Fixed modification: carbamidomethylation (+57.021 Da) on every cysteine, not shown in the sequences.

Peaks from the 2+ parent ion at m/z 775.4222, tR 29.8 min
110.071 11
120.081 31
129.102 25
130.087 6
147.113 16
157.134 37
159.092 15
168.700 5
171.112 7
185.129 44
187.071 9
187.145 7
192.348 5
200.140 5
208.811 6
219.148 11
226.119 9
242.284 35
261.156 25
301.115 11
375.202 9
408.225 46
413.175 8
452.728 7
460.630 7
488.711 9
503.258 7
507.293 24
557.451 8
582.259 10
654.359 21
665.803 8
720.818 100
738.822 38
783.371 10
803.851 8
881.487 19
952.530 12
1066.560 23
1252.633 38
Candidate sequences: {"LAIGENANLFVFNK": "99%"}
Chemical formula: C72H112N18O20 | Explained intensity: 55% | Backbone bonds with an ion: 10 of 13 | Neutral mass: 1548.830 Da
Fragment matches: imm. F (120.08) | y(1)-H2O (129.10) | y(1)-NH3 (130.09) | y(1) (147.11) | a(2) (157.13) | internal IG (171.11) | b(2) (185.13) | internal GE (187.07) | y(2) (261.16) | internal GEN (301.12) | internal NLF (375.20) | y(3) (408.23) | y(4) (507.29) | y(5) (654.36) | y(7) (881.49) | y(8) (952.53) | y(9) (1066.56) | y(11) (1252.63)

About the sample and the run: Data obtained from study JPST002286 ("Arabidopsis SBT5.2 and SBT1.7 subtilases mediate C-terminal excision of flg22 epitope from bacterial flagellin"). Conditions of this sample: organism: Arabidopsis thaliana; strain: Columbia; material: native 2D gel piece of submerged culture medium; genotype: wild type; medium: B5 liquid medium with 1% sucrose; extract: in-gel Lys-C/trypsin digest. The digestion used trypsin. The fragmentation method was HCD, and the measurements were made on Q Exactive.